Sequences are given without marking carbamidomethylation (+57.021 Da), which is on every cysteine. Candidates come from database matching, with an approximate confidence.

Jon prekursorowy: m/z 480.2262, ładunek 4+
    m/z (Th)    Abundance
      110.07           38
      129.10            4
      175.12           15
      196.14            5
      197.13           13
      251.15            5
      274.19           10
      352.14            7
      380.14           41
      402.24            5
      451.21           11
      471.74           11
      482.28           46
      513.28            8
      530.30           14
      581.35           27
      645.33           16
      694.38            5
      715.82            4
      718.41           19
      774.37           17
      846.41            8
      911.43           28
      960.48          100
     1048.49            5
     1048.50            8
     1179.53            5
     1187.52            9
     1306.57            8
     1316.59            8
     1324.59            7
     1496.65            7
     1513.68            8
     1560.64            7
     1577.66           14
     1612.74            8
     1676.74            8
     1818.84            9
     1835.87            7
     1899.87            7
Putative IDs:
  QLVM[+15.9949]NHMHHEDQQVR, 0.98
Mods: oxidation on M4 | Monoisotopic mass: 1916.8734 Da | Bonds covered: 13 of 14 | Neutral mass: 1916.876 Da | Stretches of unproven order: Q1-L2
Fragment ions:
mz,ion
110.07,immonium H
175.12,y1
274.19,y2
402.24,y3
513.28,y4-NH3
530.30,y4
645.33,y5
715.82,y11(2+)
774.37,y6
911.43,y7
1048.50,y8
1179.53,y9
1316.59,y10
1324.59,b11-CH4SO
1513.68,y12-CH4SO
1560.64,y12-NH3
1577.66,y12
1612.74,y13-CH4SO
1676.74,y13

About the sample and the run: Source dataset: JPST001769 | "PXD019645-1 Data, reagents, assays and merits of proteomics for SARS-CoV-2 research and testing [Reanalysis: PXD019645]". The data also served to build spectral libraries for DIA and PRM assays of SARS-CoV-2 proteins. Digested with trypsin. Acquired on Orbitrap Fusion Lumos.